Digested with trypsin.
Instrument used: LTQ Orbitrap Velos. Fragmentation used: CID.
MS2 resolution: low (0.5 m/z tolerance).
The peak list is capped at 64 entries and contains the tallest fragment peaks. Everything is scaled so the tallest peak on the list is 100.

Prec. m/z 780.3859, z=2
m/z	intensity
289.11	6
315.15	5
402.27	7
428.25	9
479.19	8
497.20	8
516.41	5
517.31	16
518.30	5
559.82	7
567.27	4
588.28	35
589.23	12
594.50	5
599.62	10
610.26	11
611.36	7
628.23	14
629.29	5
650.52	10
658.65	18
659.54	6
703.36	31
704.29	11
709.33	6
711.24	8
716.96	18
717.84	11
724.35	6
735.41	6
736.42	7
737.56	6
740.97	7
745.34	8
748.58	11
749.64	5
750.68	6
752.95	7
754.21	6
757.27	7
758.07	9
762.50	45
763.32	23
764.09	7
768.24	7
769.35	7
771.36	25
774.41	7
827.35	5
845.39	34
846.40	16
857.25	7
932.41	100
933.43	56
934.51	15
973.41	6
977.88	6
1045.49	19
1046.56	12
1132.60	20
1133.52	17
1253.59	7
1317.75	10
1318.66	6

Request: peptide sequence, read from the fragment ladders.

Precursor m/z 780.3859 at 2+ works out to 1558.757 Da neutral mass.

y ions read from the C-terminal end; the starting point is water plus a proton (19.018):
y2 289.11: +270.09 = maybe N + R; order not shown
y3 402.27: +113.16 = L/I
y4 517.31: +115.04 = D
y5 588.28: +70.97 = A
y6 703.36: +115.08 = D
y7 774.41: +71.05 = A
y8 845.39: +70.98 = A
y9 932.41: +87.02 = S
y10 1045.49: +113.08 = L/I
y11 1132.60: +87.11 = S
y13 1317.75: +185.15 = maybe A + N, or G + K/Q; order not shown
Beyond the last y ion, up to the whole peptide (MH+): 242.01 = maybe E + L/I, or K/Q + N; order not shown

Stepping through the b ions from the N-terminus, beginning from a proton (1.007):
b(n) 428.25: +427.24 = a gap, left open
b(n) 628.23: +199.98 = maybe A + E, or C + P, or L/I + S, or T + V; order not shown

Combined: <242.01><185.15>SLSAADADL<270.09>. These steps give only the mass of each gap. I and L are not distinguished.

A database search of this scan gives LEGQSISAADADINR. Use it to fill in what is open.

The gap of 242.01 is LE, calculated 242.127.
The gap of 185.15 is GQ, calculated 185.080.
The gap of 270.09 is NR, calculated 270.144.
The peptide's calculated mass is 1558.759 Da.

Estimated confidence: firm
Peaks accounted for: 289.11 = y(2) | 402.27 = y(3) | 428.25 = b(4) | 497.20 = b(5)-18 | 517.31 = y(4) | 518.30 = y(4) M+1 | 588.28 = y(5) | 589.23 = y(5) M+1 | 610.26 = b(6)-18 | 628.23 = b(6) | 629.29 = b(6) M+1 | 650.52 = y(13)-18^2+ | 703.36 = y(6) | 704.29 = y(6) M+1 | 757.27 = y(7)-17 | 771.36 = precursor-18^2+ | 774.41 = y(7) | 827.35 = y(8)-18 | 845.39 = y(8) | 846.40 = y(8) M+1 | 932.41 = y(9) | 933.43 = y(9) M+1 | 1045.49 = y(10) | 1046.56 = y(10) M+1 | 1132.60 = y(11) | 1133.52 = y(11) M+1 | 1253.59 = b(13)-18 | 1317.75 = y(13) | 1318.66 = y(13) M+1